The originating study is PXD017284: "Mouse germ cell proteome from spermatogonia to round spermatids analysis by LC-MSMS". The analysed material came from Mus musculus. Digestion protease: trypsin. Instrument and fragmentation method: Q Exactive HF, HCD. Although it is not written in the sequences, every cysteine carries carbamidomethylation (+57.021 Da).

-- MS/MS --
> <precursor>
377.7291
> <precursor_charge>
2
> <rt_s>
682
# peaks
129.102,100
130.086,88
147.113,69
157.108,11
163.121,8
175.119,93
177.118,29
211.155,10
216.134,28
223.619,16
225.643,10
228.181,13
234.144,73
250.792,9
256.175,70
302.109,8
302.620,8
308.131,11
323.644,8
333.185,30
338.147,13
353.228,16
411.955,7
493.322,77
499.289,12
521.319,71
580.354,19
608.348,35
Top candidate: RVPPASK
Posterior probability: 99%
Theoretical neutral mass: 753.4497 Da; Matched intensity: 72%; From protein: Ubiquitin-associated protein 2 (Ubap2, Q91VX2); Protein positions: 509-515; Observed mass: 753.444 Da
Fragment assignments:
129.102  y1-H2O
130.086  y1-NH3
147.113  y1
216.134  y2-H2O
225.643  b4 2+
228.181  a2
234.144  y2
256.175  b2
353.228  b3
493.322  a5
499.289  y5
521.319  b5
580.354  a6
608.348  b6